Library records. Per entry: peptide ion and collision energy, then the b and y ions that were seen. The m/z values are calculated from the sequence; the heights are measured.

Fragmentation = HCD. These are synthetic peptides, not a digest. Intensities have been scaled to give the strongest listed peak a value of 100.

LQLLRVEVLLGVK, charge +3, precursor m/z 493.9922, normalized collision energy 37
147.113 95 y1
242.150 48 b2
246.181 23 y2
303.203 35 y3
416.287 19 y4
529.371 7 y5
563.371 24 y10^2+
619.913 100 y11^2+
683.943 43 y12^2+
951.599 26 b8
1064.683 27 b9

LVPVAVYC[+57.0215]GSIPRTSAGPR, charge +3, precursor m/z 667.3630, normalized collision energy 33
175.119 2 y1
213.160 6 b2
272.172 1 y2
310.213 1 b3
329.193 1 y3
421.236 3 y8^2+
477.778 1 y9^2+
480.318 1 b5
521.294 1 y10^2+
549.804 5 y11^2+
588.310 1 y6
629.820 13 y12^2+
711.351 42 y13^2+
760.886 30 y14^2+
796.404 100 y15^2+
841.464 1 y8
845.938 24 y16^2+
894.465 41 y17^2+

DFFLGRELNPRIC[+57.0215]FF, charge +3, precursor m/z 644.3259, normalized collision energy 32
166.086 43 y1
263.103 28 b2
313.155 11 y2
410.171 10 b3
673.354 8 b11^2+
704.861 41 y11^2+
761.403 55 y12^2+
809.912 24 b13^2+
834.938 100 y13^2+
839.423 17 y6
865.420 5 b7
883.446 15 b14^2+
953.466 4 y7
1092.547 3 b9

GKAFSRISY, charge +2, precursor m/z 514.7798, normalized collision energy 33
182.081 4 y1
186.124 27 b2
257.161 8 b3
269.113 3 y2
324.185 1 b6^2+
380.727 1 b7^2+
382.197 1 y3
404.229 1 b4
424.243 2 b8^2+
486.269 4 y8^2+
491.261 1 b5
538.298 2 y4
625.330 17 y5
647.362 3 b6
760.446 2 b7
772.399 42 y6
843.436 100 y7
847.478 1 b8

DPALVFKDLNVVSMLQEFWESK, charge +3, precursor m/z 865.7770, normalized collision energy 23
147.113 28 y1
213.087 15 b2
234.145 40 y2
284.124 24 b3
363.187 36 y3
397.208 43 b4
477.222 16 y7^2+
496.277 33 b5
549.267 48 y4
557.301 30 b10^2+
606.835 55 b11^2+
656.369 28 b12^2+
692.334 15 y11^2+
696.335 44 y5
699.885 29 b13^2+
821.947 16 b15^2+
825.378 43 y6
950.498 17 b17^2+
953.436 100 y7
999.551 21 b9
1050.527 21 y17^2+
1066.520 62 y8
1113.594 47 b10
1156.603 13 y19^2+
1197.561 24 y9
1212.662 44 b11
1284.593 91 y10
1311.731 23 b12
1383.661 22 y11